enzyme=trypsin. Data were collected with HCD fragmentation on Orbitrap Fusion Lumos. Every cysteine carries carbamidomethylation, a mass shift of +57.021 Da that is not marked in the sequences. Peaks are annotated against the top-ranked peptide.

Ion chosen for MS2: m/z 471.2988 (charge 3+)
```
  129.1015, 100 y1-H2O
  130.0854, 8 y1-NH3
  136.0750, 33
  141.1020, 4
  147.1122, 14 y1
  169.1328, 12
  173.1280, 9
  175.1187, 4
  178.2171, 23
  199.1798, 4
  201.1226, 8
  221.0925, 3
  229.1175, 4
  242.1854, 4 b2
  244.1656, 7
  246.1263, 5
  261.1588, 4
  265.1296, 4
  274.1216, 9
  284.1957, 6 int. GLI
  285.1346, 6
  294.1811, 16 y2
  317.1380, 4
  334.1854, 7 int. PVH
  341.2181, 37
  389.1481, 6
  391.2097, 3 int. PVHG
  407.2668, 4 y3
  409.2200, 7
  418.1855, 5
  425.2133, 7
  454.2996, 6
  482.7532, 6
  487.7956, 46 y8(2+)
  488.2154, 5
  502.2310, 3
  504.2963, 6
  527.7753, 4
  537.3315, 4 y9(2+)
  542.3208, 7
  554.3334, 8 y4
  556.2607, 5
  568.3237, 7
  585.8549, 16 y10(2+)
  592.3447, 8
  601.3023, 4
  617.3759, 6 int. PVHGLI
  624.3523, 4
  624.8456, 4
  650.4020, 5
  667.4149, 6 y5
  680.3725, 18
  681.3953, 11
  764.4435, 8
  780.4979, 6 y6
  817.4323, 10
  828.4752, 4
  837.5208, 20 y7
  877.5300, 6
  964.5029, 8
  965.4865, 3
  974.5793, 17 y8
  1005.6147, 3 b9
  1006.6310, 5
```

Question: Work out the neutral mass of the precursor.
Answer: From (m/z − 1.00728) × 3 we get 1410.875 Da.

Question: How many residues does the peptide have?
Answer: Its length is 12 residues.

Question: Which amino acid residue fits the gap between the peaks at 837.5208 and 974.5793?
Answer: Gap of 137.0585 observed, consistent with residue mass 137.0589 for histidine (H).

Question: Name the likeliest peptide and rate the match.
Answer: LKPVHGLIFLFK
Match confidence: 99%

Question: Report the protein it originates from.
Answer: Ubiquitin carboxyl-terminal hydrolase isozyme L5 (UCHL5, Q9Y5K5), residues 46 to 57.

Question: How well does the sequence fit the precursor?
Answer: Error in ppm: -0.4 (calculated m/z 471.2990).

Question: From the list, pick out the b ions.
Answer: b2 and b9.

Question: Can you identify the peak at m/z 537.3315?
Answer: That peak, m/z 537.3315, is y9(2+): the last 9 residues (VHGLIFLFK), charge 2+.